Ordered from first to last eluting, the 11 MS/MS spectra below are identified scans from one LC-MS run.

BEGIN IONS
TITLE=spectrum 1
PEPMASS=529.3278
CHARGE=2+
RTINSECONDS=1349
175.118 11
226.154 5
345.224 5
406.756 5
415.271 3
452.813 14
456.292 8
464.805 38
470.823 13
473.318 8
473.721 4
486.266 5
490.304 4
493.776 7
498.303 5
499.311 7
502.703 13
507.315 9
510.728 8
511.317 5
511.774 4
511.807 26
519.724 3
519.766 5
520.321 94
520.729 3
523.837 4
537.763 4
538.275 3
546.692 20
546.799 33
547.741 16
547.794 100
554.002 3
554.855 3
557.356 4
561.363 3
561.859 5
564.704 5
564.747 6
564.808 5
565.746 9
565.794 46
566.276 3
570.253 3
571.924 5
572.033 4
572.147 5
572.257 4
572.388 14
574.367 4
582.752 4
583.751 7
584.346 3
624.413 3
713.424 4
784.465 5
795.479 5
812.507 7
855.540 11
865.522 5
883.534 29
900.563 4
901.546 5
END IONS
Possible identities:
1. EVTRVKAVR (confidence 99%)
Fragment ions:
175.118: y1
345.224: y3
406.756: y7-NH3²⁺
415.271: y7²⁺
456.292: y4-NH3
464.805: y8²⁺
473.318: y4
486.266: b4
520.321: prec-H2O²⁺
572.388: y5
713.424: b6
784.465: b7
812.507: y7-NH3
855.540: a8
865.522: b8-H2O
883.534: b8

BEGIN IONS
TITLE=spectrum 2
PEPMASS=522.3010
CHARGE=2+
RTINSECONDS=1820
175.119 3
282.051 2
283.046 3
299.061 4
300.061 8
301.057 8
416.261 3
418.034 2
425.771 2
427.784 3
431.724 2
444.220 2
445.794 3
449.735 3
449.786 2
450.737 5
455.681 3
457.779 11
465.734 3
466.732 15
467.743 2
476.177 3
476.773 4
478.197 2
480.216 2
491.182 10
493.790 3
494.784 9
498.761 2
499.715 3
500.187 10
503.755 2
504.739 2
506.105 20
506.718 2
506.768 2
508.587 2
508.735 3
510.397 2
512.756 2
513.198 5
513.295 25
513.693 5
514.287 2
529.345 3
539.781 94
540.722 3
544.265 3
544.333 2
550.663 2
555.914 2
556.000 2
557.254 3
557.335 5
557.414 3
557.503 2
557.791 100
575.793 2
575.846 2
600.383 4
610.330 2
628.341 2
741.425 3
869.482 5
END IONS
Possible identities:
1. EASRAILQR (confidence 90%)
Fragment ions:
175.119: y1
416.261: y3
444.220: b4
457.779: y8²⁺
513.295: prec-H2O²⁺
529.345: y4
600.383: y5
610.330: b6-H2O
628.341: b6
741.425: b7
869.482: b8

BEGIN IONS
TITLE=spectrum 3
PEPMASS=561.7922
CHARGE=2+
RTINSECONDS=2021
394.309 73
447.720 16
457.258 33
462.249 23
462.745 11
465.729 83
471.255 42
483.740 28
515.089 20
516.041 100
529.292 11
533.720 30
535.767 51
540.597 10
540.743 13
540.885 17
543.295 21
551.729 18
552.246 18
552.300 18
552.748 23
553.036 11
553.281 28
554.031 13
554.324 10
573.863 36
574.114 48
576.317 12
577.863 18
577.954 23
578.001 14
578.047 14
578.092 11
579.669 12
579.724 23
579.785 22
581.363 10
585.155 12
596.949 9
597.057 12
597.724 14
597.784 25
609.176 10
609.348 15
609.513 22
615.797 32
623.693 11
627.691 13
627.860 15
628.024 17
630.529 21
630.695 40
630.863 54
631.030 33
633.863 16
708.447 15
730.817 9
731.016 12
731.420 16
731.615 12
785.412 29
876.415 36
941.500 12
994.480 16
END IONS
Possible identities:
1. KQKDLGDGVY (confidence 90%)
Fragment ions:
462.249: b9-H2O²⁺
462.745: b9-NH3²⁺
471.255: b9²⁺
553.281: prec-NH3²⁺
785.412: b7
941.500: b9
994.480: y9

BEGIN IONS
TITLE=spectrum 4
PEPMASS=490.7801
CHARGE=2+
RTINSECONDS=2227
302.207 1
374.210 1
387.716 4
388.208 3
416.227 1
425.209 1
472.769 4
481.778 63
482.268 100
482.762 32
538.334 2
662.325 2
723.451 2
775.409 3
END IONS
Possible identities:
1. QEGKHVIGL (confidence 90%)
Fragment ions:
302.207: y3
387.716: b7-H2O²⁺
388.208: b7-NH3²⁺
416.227: b8-H2O²⁺
425.209: b4-H2O
481.778: prec-H2O²⁺
482.268: prec-NH3²⁺
538.334: y5
662.325: b6-NH3
723.451: y7
775.409: b7-NH3

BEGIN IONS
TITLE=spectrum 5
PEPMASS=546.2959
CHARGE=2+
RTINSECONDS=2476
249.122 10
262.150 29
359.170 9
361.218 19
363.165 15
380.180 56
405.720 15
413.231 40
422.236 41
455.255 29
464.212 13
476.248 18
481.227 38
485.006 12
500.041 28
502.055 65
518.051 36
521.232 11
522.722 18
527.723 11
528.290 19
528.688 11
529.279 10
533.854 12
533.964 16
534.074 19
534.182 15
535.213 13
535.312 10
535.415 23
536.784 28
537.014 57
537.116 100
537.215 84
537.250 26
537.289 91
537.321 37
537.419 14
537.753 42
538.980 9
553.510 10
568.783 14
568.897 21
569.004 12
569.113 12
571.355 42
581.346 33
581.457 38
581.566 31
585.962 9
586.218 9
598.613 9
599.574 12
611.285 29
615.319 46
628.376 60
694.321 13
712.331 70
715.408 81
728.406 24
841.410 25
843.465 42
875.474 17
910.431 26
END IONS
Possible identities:
1. FTQSGPIVSR (confidence 99%)
Fragment ions:
249.122: b2
262.150: y2
359.170: b3-H2O
361.218: y3
413.231: y8-H2O²⁺
422.236: y8²⁺
464.212: b4
521.232: b5
537.289: prec-H2O²⁺
571.355: y5
628.376: y6
715.408: y7
843.465: y8

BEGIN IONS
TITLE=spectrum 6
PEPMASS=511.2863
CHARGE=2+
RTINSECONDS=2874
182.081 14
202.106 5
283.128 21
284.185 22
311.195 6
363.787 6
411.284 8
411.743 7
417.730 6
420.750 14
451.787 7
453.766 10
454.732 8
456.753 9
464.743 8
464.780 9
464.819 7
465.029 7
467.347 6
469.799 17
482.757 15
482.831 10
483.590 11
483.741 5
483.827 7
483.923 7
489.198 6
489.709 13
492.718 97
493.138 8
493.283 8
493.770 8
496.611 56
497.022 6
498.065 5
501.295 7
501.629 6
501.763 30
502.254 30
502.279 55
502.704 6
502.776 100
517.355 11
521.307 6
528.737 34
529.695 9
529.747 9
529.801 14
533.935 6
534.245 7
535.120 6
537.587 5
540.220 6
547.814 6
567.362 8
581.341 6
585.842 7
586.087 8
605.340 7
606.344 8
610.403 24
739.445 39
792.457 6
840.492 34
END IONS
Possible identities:
1. VLRGAIETY (confidence 90%)
Fragment ions:
182.081: y1
283.128: y2
411.743: b8-H2O²⁺
420.750: b8²⁺
502.279: prec-H2O²⁺
502.776: prec-NH3²⁺
610.403: b6
739.445: b7
840.492: b8

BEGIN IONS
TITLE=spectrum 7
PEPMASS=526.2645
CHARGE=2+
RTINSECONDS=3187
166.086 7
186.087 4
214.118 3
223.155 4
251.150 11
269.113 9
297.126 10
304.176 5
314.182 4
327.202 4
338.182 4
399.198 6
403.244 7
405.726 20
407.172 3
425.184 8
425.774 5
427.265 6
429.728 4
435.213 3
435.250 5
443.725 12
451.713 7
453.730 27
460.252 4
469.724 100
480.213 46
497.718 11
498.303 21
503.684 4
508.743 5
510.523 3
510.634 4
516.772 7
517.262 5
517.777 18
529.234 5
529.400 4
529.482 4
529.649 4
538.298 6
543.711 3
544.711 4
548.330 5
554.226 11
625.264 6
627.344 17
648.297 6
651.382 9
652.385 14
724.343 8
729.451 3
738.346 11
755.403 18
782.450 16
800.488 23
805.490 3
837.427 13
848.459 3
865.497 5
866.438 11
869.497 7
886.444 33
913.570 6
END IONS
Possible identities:
1. GQKLAEQMF (confidence 99%)
Fragment ions:
166.086: y1
186.087: b2
297.126: y2
314.182: b3
407.172: y3-H2O
425.184: y3
427.265: b4
435.213: b8-NH3²⁺
443.725: b8²⁺
498.303: b5
517.262: prec-H2O²⁺
554.226: y4
625.264: y5
627.344: b6
738.346: y6
755.403: b7
866.438: y7
886.444: b8

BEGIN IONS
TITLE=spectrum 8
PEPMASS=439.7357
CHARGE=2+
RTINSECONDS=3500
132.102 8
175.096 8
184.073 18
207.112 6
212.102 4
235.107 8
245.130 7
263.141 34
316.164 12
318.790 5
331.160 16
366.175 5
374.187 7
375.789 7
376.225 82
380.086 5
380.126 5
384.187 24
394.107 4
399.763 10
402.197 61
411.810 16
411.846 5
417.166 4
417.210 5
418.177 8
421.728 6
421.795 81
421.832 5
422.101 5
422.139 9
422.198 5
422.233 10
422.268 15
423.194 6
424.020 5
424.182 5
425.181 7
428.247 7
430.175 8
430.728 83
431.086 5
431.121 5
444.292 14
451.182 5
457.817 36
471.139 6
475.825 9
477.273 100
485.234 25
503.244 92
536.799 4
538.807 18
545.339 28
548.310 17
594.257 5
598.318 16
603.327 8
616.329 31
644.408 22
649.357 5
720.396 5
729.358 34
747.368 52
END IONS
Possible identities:
1. GTATATIMI (confidence 99%)
Fragment ions:
132.102: y1
212.102: b3-H2O
245.130: y2-H2O
263.141: y2
331.160: b4
376.225: y3
384.187: b5-H2O
402.197: b5
430.728: prec-H2O²⁺
477.273: y4
485.234: b6-H2O
503.244: b6
548.310: y5
598.318: b7-H2O
616.329: b7
649.357: y6
720.396: y7
729.358: b8-H2O
747.368: b8

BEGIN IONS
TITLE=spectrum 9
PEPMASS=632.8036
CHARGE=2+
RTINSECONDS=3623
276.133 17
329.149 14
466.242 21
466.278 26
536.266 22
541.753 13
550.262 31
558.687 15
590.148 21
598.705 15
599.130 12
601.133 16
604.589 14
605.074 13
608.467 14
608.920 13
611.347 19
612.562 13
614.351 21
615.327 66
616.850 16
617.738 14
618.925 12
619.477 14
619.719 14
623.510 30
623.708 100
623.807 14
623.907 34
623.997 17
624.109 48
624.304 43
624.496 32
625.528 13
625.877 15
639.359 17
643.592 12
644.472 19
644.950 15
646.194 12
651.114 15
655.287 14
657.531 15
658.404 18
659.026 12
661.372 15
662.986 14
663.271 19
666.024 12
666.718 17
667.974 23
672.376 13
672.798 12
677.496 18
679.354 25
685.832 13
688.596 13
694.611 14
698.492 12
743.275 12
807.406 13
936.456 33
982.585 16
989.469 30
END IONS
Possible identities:
1. FQKFQQEYF (confidence 90%)
Fragment ions:
276.133: b2
329.149: y2
541.753: b8-NH3²⁺
550.262: b8²⁺
679.354: b5
807.406: b6
936.456: b7
989.469: y7

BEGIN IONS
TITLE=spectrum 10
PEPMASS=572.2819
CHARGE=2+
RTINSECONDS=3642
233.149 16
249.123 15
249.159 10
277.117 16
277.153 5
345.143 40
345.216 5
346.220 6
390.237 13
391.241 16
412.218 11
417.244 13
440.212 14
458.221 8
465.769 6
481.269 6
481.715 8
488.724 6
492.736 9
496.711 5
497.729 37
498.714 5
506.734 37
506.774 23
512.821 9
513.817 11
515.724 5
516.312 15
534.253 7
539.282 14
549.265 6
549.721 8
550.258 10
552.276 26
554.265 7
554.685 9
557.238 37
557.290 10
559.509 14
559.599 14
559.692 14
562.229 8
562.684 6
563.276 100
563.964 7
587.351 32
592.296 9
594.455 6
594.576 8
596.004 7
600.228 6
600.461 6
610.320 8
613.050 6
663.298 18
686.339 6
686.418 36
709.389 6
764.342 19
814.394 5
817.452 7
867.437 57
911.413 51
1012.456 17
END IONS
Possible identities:
1. FEKEETFTL (confidence 99%)
Fragment ions:
233.149: y2
249.123: a2
277.117: b2
481.269: y4
497.729: b8-H2O²⁺
506.734: b8²⁺
534.253: b4
563.276: prec-H2O²⁺
592.296: y5-H2O
663.298: b5
764.342: b6
867.437: y7
911.413: b7
1012.456: b8

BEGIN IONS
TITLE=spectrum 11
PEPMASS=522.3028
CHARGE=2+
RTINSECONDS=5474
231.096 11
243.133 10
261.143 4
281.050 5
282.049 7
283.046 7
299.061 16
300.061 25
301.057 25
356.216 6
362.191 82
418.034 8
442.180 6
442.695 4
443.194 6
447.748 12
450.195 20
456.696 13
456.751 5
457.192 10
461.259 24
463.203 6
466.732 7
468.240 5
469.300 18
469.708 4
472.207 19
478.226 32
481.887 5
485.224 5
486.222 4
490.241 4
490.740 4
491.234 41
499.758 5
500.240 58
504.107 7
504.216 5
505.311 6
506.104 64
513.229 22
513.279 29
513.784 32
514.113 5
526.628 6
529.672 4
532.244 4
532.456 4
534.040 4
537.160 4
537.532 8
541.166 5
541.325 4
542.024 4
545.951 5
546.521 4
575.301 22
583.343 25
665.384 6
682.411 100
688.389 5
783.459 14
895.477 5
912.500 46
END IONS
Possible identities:
1. IELLNVTEL (confidence 99%)
Fragment ions:
231.096: TE internal
243.133: b2
261.143: y2
356.216: b3
362.191: y3
461.259: y4
469.300: b4
513.784: prec-NH3²⁺
575.301: y5
583.343: b5
665.384: b6-NH3
682.411: b6
688.389: y6
783.459: b7
895.477: b8-NH3
912.500: b8

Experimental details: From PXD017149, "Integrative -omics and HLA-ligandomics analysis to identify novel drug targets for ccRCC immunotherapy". Material from Homo sapiens was analysed. HLA ligandomics of clear cell renal cell carcinoma tumors, paired non-tumor kidney tissue and benign tissues was used to find tumor-exclusive HLA-presented peptides. These were intersected with ccRCC-enriched pathway genes from transcriptomics to propose immunotherapy targets. Conditions of this sample: material: tumor tissue; clinical group: clear cell renal cell carcinoma; extract: HLA class I peptides (W6/32 immunoprecipitation). Take into account that no protease digestion was applied to these peptides. Instrument: LTQ Orbitrap; fragmentation: CID.